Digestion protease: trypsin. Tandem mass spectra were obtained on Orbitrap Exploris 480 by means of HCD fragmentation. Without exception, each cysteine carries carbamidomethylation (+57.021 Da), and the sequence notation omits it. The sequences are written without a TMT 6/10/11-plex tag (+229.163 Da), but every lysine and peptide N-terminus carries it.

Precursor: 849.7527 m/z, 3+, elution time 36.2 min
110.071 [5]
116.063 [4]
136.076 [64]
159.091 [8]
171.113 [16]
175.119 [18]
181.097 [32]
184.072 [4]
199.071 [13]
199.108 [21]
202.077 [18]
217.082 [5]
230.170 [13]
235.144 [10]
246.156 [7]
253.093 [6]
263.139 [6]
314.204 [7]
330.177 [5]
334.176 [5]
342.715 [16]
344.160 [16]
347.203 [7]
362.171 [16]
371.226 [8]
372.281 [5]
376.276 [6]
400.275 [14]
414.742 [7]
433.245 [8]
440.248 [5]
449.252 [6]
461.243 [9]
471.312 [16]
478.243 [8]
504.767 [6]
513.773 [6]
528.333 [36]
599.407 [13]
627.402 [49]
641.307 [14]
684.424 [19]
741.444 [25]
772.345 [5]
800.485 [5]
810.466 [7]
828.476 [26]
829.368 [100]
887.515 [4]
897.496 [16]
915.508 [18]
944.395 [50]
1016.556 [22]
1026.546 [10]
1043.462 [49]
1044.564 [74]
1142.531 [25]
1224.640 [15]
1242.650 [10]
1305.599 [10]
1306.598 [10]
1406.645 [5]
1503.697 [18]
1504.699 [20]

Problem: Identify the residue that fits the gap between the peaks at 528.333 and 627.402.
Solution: With a residue mass of 99.068, valine (V) matches the gap of 99.069.

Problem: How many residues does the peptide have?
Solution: Length: 23 residues.

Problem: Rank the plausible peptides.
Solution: GIAGVGGSSEPTYVVN(deam)GMYMTAR
Confidence: confident
Close rivals: none

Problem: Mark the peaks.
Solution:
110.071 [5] unassigned
116.063 [4] unassigned
136.076 [64] immonium Y
159.091 [8] unassigned
171.113 [16] internal-PT-CO
175.119 [18] y1
181.097 [32] internal-PT-H2O
184.072 [4] unassigned
199.071 [13] internal-SE-H2O
199.108 [21] internal-PT
202.077 [18] unassigned
217.082 [5] internal-SE
230.170 [13] whole tag
235.144 [10] internal-YV-CO
246.156 [7] y2
253.093 [6] unassigned
263.139 [6] internal-YV
314.204 [7] unassigned
330.177 [5] y3-NH3
334.176 [5] unassigned
342.715 [16] unassigned
344.160 [16] internal-PTY-H2O
347.203 [7] y3
362.171 [16] internal-PTY
371.226 [8] unassigned
372.281 [5] a2
376.276 [6] unassigned
400.275 [14] b2
414.742 [7] unassigned
433.245 [8] unassigned
440.248 [5] unassigned
449.252 [6] unassigned
461.243 [9] unassigned
471.312 [16] b3
478.243 [8] y4
504.767 [6] unassigned
513.773 [6] unassigned
528.333 [36] b4
599.407 [13] a5
627.402 [49] b5
641.307 [14] y5
684.424 [19] b6
741.444 [25] b7
772.345 [5] y6
800.485 [5] a8
810.466 [7] b8-H2O
828.476 [26] b8
829.368 [100] y7
887.515 [4] a9
897.496 [16] b9-H2O
915.508 [18] b9
944.395 [50] y8
1016.556 [22] unassigned
1026.546 [10] b10-H2O
1043.462 [49] y9
1044.564 [74] unassigned
1142.531 [25] y10
1224.640 [15] b12-H2O
1242.650 [10] b12
1305.599 [10] y11
1306.598 [10] y11 isotope
1406.645 [5] y12
1503.697 [18] y13
1504.699 [20] y13 isotope

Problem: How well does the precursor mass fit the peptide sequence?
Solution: The calculated value is m/z 849.7522, and the resulting error is +0.6 ppm.

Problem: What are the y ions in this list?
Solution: y1, y2, y3, y4, y5, y6, y7, y8, y9, y10, y11, y12 and y13.

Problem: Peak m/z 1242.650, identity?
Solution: That's b12 at m/z 1242.650, in other words the first 12 residues (GIAGVGGSSEPT), charge 1+.

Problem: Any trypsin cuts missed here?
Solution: Zero missed sites.